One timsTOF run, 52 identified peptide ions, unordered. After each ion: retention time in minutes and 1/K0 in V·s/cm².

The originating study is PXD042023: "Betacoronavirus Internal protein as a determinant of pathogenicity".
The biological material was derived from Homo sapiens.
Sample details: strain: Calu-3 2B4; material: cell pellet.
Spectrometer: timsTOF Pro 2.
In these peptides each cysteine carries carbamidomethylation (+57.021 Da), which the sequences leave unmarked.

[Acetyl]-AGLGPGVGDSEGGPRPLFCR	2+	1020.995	40.5	1.238
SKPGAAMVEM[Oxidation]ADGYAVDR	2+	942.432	26.9	1.104
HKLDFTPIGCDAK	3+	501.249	23.0	0.785
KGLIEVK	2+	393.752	13.9	0.771
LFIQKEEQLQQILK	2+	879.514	39.7	1.154
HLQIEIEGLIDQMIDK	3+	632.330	51.9	0.915
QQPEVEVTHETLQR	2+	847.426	21.9	1.113
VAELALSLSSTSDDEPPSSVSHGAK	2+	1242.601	35.6	1.388
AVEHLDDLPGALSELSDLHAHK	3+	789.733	41.0	1.059
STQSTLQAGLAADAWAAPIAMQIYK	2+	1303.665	52.0	1.400
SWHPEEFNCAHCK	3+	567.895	17.9	0.828
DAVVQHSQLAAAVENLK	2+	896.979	36.9	1.144
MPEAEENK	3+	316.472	21.6	0.685
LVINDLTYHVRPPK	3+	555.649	32.5	0.842
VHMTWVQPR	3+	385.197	22.9	0.726
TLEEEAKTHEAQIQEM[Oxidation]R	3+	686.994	21.8	0.913
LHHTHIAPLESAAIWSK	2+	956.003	28.4	1.169
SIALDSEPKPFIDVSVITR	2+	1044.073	45.3	1.247
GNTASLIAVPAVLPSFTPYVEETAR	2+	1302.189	53.4	1.377
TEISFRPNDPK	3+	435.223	20.4	0.768
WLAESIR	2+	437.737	28.3	0.820
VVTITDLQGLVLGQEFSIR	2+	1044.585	54.7	1.210
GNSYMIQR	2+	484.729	16.9	0.809
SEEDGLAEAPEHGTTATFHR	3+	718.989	22.8	0.937
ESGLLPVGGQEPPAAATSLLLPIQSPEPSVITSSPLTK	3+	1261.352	54.4	1.261
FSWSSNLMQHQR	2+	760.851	30.7	1.085
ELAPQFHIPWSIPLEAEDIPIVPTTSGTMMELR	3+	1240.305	56.2	1.219
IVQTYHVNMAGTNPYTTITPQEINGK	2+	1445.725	38.3	1.469
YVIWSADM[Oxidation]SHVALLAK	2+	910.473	40.7	1.201
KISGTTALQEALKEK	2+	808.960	25.4	1.126
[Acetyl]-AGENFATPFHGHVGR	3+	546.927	30.3	0.810
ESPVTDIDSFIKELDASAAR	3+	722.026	46.3	0.964
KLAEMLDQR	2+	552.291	20.0	0.871
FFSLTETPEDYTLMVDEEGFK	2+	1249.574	52.1	1.296
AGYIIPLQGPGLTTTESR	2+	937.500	43.3	1.132
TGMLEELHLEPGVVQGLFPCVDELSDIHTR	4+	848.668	52.8	1.060
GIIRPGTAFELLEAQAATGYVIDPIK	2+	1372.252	52.2	1.396
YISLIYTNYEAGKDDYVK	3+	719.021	39.0	0.980
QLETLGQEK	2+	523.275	16.7	0.839
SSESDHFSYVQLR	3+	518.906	27.8	0.824
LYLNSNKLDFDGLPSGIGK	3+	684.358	42.5	0.876
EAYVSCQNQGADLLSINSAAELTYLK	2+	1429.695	49.2	1.410
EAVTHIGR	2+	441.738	9.8	0.779
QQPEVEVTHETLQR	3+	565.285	22.0	0.857
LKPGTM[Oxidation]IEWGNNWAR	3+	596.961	33.6	0.859
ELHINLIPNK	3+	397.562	33.4	0.761
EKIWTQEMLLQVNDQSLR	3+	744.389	42.7	0.975
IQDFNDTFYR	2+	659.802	33.7	0.955
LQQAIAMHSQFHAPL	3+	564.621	34.8	0.821
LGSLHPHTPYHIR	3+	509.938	17.6	0.812
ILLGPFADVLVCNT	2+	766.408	56.1	1.042
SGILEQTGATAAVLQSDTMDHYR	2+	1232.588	41.2	1.471